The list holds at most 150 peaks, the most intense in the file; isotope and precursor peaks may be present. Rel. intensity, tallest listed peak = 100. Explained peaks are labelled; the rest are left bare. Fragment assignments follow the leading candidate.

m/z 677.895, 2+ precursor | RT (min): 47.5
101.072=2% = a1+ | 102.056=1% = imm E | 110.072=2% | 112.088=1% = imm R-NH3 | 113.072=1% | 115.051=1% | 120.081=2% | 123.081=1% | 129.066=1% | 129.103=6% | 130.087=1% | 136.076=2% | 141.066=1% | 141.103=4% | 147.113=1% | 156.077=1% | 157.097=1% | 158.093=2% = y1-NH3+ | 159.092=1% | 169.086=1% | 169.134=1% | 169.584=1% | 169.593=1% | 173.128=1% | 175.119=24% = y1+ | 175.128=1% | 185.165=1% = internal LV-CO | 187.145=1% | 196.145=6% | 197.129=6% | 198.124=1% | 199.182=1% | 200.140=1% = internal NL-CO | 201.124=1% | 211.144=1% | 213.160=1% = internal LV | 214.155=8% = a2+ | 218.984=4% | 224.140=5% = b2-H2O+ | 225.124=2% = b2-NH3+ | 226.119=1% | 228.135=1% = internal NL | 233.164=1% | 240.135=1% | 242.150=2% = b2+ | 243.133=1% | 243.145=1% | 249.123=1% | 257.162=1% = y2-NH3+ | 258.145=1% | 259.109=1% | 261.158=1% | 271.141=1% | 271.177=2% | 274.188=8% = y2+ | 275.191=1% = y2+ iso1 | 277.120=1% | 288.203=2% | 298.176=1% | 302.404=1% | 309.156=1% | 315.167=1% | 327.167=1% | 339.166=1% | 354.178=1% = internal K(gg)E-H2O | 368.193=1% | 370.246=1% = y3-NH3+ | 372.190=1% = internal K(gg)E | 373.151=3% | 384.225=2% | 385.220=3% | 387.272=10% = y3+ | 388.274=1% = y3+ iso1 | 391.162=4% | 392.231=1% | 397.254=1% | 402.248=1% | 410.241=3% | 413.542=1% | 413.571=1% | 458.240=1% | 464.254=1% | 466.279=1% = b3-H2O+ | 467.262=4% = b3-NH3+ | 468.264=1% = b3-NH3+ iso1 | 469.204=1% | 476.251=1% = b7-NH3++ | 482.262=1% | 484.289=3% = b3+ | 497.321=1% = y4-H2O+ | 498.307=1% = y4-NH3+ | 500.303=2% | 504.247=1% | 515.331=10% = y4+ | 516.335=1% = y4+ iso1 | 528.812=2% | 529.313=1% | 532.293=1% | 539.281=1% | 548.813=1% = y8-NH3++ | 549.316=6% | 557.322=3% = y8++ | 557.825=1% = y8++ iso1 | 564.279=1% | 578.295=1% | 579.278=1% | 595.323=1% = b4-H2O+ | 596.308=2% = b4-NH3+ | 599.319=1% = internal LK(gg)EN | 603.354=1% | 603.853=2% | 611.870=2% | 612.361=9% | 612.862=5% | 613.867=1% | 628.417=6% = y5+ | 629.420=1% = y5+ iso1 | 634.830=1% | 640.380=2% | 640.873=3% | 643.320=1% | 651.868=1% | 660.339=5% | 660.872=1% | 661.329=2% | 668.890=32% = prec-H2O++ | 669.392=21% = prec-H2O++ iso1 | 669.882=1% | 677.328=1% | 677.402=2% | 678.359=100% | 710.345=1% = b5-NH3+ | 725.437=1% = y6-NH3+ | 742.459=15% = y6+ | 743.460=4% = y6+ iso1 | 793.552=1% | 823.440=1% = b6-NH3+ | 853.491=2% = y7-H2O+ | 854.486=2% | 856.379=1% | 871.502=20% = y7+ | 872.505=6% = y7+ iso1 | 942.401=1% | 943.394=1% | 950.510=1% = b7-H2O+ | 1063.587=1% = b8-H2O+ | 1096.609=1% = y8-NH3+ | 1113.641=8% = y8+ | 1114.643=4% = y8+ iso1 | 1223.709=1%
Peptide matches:
- QLK(gg)ENLQLVR: 0.99
Modifications: a diglycine remnant of ubiquitin on K3
Bonds covered: 8 of 9
Taxon: Homo sapiens
Precursor neutral mass: 1353.775 Da

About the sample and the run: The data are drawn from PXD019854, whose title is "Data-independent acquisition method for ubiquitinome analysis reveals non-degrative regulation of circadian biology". Origin (species): Homo sapiens. The study develops a data-independent acquisition workflow for antibody-enriched diGly (ubiquitin remnant) peptides and applies it to TNF signaling and the circadian ubiquitinome in human cell lines. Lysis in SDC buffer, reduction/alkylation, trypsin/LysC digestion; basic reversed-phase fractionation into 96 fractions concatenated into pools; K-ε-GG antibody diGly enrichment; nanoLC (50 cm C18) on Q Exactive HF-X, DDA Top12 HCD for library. Recorded for this sample: strain: U2OS; material: cells; treatment: MG132 (proteasome inhibitor); dose: 10 µM; time: 4 h; medium: DMEM with 10% fetal bovine serum; extract: diGly (K-ε-GG) antibody enrichment; fraction: pool P2. Protease for the digest: trypsin. Fragment ions were generated by HCD.